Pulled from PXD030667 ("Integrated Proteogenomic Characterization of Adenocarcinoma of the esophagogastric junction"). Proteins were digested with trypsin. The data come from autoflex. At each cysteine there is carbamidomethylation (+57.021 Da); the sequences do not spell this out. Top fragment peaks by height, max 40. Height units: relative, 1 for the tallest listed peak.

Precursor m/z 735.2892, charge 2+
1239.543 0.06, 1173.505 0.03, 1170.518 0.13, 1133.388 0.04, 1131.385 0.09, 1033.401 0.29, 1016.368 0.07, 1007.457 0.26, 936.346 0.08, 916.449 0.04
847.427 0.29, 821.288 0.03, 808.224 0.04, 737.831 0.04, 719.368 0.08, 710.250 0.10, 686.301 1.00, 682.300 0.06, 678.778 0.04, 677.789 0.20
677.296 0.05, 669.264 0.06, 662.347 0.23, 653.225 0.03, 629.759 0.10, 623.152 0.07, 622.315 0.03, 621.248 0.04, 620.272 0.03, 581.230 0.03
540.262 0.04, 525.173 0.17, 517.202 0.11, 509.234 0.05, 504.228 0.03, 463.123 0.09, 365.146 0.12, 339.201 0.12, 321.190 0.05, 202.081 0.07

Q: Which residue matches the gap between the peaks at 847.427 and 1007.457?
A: The difference is 160.030, which corresponds to cysteine (C) with carbamidomethylation, residue mass 160.031.

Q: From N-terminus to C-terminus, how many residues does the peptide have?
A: Peptide length = 12 residues.

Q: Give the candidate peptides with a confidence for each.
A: LPQPPEGQCYS[+79.9663]N [99%]

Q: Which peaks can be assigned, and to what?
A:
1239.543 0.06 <b11-H3PO4>, 1173.505 0.03 <none>, 1170.518 0.13 <b10>, 1133.388 0.04 <none>, 1131.385 0.09 <y9>, 1033.401 0.29 <y9-H3PO4>, 1016.368 0.07 <none>, 1007.457 0.26 <b9>, 936.346 0.08 <y8-H3PO4>, 916.449 0.04 <none>
847.427 0.29 <b8>, 821.288 0.03 <none>, 808.224 0.04 <y6>, 737.831 0.04 <none>, 719.368 0.08 <b7>, 710.250 0.10 <y6-H3PO4>, 686.301 1.00 <precursor-H3PO4++>, 682.300 0.06 <none>, 678.778 0.04 <none>, 677.789 0.20 <none>
677.296 0.05 <none>, 669.264 0.06 <internal PPEGQC>, 662.347 0.23 <b6>, 653.225 0.03 <none>, 629.759 0.10 <none>, 623.152 0.07 <y4>, 622.315 0.03 <none>, 621.248 0.04 <none>, 620.272 0.03 <none>, 581.230 0.03 <none>
540.262 0.04 <none>, 525.173 0.17 <y4-H3PO4>, 517.202 0.11 <none>, 509.234 0.05 <internal PPEGQ>, 504.228 0.03 <none>, 463.123 0.09 <y3>, 365.146 0.12 <y3-H3PO4>, 339.201 0.12 <b3>, 321.190 0.05 <b3-H2O>, 202.081 0.07 <y2-H3PO4>

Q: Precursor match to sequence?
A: The calculated m/z equals 735.2920; accordingly, the error equals -3.8 ppm.

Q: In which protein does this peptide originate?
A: Ubiquitin-conjugating enzyme E2 variant 1 (UBE2V1, Q13404), residues 136 to 147.

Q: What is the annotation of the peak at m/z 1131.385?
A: The ion y9 accounts for m/z 1131.385: the last 9 residues (PPEGQCYSN), charge 1+.